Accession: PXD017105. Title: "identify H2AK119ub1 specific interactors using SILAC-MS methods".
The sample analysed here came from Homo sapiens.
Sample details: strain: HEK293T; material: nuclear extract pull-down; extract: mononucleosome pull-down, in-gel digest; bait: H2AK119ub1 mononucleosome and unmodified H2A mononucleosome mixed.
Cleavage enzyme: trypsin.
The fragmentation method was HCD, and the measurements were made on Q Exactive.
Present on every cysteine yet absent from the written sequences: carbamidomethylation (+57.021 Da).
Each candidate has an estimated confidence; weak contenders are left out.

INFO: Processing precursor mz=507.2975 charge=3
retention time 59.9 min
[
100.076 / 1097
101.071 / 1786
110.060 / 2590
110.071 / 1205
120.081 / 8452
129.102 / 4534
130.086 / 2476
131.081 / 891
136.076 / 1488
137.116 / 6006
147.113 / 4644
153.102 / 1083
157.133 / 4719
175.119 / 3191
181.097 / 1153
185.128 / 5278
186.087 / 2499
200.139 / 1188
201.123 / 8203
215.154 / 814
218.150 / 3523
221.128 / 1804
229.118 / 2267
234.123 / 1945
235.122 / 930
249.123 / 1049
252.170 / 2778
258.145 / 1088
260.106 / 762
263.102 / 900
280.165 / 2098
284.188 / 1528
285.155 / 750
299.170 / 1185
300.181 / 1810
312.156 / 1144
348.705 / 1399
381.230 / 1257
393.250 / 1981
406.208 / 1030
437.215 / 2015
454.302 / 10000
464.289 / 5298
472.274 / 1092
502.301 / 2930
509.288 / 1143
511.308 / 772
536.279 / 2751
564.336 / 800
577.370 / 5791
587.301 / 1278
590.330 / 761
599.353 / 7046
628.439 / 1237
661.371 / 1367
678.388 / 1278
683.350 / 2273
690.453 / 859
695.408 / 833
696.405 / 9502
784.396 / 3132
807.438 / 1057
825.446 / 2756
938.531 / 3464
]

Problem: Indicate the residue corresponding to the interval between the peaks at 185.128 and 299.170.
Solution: Subtraction gives 114.042, which matches the residue mass of asparagine (N) (114.043).

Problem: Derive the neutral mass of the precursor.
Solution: It is 1518.871 Da, since (m/z − 1.00728) × 3 gives that value.

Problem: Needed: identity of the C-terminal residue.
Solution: Arginine (R).

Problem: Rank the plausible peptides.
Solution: IANFK(+8.01)IEPPGLFR(+10.01)
Certainty: 99%

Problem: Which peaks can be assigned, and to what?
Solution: 120.081 is imm. F; 157.133 is a2; 185.128 is b2; 299.170 is b3; 300.181 is y5^2+; 348.705 is y6^2+; 502.301 is y4; 511.308 is int(NFK(+8.01)I); 564.336 is b5-H2O; 599.353 is y5; 696.405 is y6; 807.438 is b7-NH3; 825.446 is y7; 938.531 is y8

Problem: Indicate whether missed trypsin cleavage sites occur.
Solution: Missed cleavages: none.

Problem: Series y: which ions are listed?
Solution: y4, y5, y6, y7 and y8.

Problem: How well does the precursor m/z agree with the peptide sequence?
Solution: Calculation gives m/z 507.2965, hence an error of +1.9 ppm.

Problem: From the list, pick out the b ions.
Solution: b2 and b3.